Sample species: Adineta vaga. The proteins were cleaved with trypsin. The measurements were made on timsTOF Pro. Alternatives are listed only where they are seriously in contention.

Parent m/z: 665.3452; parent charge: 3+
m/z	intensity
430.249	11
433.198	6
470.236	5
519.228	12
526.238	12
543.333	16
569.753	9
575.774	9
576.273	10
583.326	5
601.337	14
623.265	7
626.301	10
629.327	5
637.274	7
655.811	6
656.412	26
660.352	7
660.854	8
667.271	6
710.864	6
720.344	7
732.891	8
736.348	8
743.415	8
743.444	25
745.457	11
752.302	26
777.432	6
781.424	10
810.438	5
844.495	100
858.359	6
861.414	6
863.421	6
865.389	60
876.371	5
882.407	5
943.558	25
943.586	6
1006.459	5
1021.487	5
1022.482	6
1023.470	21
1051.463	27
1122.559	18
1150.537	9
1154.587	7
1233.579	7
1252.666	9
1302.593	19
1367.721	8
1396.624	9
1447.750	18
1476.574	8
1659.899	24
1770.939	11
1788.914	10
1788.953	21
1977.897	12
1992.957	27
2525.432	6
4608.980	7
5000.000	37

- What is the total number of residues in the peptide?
  Residues: 16.

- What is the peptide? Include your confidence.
  LPEHC(+57.02)VEWVTSILWPK
Assignment confidence: 99%

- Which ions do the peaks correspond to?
  * 430.249 = y3
* 433.198 = b7++
* 526.238 = b8++
* 543.333 = y4
* 575.774 = b9++
* 576.273 = b9++ iso1
* 623.265 = int. PEHC(+57.02)V
* 626.301 = b10++
* 637.274 = b5
* 656.412 = y5
* 736.348 = b6
* 743.444 = y6
* 752.302 = int. PEHC(+57.02)VE
* 844.495 = y7
* 865.389 = b7
* 943.558 = y8
* 1023.470 = a8
* 1051.463 = b8
* 1150.537 = b9
* 1233.579 = b10-H2O

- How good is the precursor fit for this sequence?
  Error +0.3 ppm vs. calculated m/z 665.3450.

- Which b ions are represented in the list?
  b5, b6, b7, b8, b9 and b10.